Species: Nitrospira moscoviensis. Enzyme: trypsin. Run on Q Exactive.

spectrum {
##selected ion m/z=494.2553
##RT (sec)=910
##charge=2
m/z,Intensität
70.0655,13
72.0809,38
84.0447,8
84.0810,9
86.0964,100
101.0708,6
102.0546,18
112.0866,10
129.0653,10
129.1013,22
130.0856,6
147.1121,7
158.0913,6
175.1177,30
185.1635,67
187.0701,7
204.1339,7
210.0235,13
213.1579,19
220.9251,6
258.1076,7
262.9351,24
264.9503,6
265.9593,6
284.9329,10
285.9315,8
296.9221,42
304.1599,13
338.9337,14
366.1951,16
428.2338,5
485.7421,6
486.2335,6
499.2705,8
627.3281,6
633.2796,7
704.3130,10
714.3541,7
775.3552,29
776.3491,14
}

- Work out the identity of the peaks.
  175.12  y1
304.16  y2
633.28  y5
704.31  y6
775.36  y7
213.16  b2
158.09  y1-NH3
185.16  a2
485.74  precursor-NH3++
72.08  immonium V
84.04  immonium E-H2O
86.10  immonium L/I
102.05  immonium E
112.09  immonium R-NH3

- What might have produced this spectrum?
  IVAAAEEER [99%]

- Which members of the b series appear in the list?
  b2.